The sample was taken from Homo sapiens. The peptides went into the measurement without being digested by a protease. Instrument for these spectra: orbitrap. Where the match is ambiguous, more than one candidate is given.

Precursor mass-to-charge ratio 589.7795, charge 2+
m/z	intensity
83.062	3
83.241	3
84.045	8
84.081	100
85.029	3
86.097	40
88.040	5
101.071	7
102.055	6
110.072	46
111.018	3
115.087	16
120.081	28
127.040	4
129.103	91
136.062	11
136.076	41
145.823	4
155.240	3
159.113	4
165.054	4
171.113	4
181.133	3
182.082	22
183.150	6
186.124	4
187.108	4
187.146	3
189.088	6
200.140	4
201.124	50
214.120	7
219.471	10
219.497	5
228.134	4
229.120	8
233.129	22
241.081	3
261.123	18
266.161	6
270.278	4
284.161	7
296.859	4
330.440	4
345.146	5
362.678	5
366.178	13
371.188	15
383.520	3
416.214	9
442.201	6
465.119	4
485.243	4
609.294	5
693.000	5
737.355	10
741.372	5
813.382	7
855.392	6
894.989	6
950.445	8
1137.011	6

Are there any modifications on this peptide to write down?
No, none to report.

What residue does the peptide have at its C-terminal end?
Tyrosine, Y.

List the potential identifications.
DIHKDQPYY
Reliability: 99%

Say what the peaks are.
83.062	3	none
83.241	3	none
84.045	8	Q-NH3 immonium
84.081	100	K-NH3 immonium
85.029	3	none
86.097	40	L/I immonium
88.040	5	a1
101.071	7	Q immonium
102.055	6	none
110.072	46	H immonium
111.018	3	none
115.087	16	none
120.081	28	none
127.040	4	none
129.103	91	none
136.062	11	none
136.076	41	Y immonium
145.823	4	none
155.240	3	none
159.113	4	none
165.054	4	none
171.113	4	none
181.133	3	none
182.082	22	y1
183.150	6	none
186.124	4	none
187.108	4	none
187.146	3	none
189.088	6	none
200.140	4	none
201.124	50	a2
214.120	7	none
219.471	10	none
219.497	5	none
228.134	4	none
229.120	8	b2
233.129	22	none
241.081	3	none
261.123	18	none
266.161	6	none
270.278	4	none
284.161	7	none
296.859	4	none
330.440	4	none
345.146	5	y2
362.678	5	none
366.178	13	b3
371.188	15	none
383.520	3	none
416.214	9	none
442.201	6	y3
465.119	4	none
485.243	4	none
609.294	5	b5
693.000	5	none
737.355	10	b6
741.372	5	none
813.382	7	y6
855.392	6	none
894.989	6	none
950.445	8	y7
1137.011	6	none

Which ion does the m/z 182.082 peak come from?
m/z 182.082 is labelled y1, which refers to the last residue (Y), charge 1+.

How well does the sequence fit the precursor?
m/z (calc) = 589.7775; error = +3.4 ppm.